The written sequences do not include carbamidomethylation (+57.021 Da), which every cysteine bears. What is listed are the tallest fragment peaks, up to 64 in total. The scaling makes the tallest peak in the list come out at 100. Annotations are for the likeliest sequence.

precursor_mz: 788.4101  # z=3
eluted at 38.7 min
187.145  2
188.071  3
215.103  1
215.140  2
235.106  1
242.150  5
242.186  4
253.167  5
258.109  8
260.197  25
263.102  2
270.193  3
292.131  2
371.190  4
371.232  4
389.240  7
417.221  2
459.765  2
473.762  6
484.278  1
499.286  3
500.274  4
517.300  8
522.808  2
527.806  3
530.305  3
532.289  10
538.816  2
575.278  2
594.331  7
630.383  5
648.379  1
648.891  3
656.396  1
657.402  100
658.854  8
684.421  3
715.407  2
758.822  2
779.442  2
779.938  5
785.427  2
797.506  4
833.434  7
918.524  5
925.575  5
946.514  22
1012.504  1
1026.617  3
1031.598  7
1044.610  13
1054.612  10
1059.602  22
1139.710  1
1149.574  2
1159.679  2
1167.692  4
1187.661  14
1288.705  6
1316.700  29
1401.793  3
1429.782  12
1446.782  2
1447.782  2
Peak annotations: 946.514 (y8) | 473.762 (y8(2+)) | 1059.602 (y9) | 530.305 (y9(2+)) | 1187.661 (y10) | 594.331 (y10(2+)) | 1316.700 (y11) | 658.854 (y11(2+)) | 1429.782 (y12) | 371.190 (IEQ internal) | 484.278 (IIEQ internal)
Possible peptides:
1. YVNFCHIIEQLDILDSQKK: 0.85
2. none of these: 0.15
Chemical formula: C106H167N27O32S
Calculated monoisotopic mass: 2362.1991 Da
Precursor error: +4.0 ppm
Matched intensity: 29%
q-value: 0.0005
Order not shown by the fragments: Y1-I7, D12-K19

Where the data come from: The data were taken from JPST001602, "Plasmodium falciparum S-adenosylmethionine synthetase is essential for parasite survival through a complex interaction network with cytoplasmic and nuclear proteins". Sample conditions: organism: Plasmodium falciparum; strain: NF54; extract: streptavidin pull-down of biotinylated proteins; method: nanoLC-MS/MS Orbitrap Exploris 480 DDA positive mode. The digest was prepared with trypsin. Dissociation method: HCD.